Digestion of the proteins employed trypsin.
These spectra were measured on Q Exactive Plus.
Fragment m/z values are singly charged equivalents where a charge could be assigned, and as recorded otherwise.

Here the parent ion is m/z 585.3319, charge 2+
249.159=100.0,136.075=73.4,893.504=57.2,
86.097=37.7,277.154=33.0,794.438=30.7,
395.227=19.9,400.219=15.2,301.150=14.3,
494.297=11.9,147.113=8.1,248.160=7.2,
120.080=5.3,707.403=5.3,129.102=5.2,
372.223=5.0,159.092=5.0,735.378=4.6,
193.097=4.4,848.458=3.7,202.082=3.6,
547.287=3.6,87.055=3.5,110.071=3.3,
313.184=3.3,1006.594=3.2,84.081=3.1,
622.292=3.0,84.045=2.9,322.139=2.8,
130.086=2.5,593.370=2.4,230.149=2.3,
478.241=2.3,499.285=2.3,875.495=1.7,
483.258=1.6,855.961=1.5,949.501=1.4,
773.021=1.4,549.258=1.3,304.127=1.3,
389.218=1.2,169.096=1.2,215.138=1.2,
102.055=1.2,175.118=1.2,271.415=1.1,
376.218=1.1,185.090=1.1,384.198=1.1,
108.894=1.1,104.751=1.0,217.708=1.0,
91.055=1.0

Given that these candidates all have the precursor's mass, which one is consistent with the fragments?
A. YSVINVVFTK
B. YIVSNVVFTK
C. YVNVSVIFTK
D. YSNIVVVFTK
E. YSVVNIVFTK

Answer: B
The number of matched b and y ions is 7 for A, 11 for B, 4 for C, 6 for D and 5 for E.

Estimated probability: 99%
Annotated peaks: 84.081 = immonium K-NH3; 86.097 = immonium L/I; 87.055 = immonium N; 120.080 = immonium F; 129.102 = y1-H2O; 130.086 = y1-NH3; 136.075 = immonium Y; 147.113 = y1; 202.082 = SN internal; 230.149 = y2-H2O; 248.160 = y2; 249.159 = a2; 277.154 = b2; 301.150 = VSN internal; 313.184 = NVV internal; 376.218 = b3; 395.227 = y3; 400.219 = VSNV internal; 494.297 = y4; 593.370 = y5; 707.403 = y6; 794.438 = y7; 875.495 = y8-H2O; 893.504 = y8; 1006.594 = y9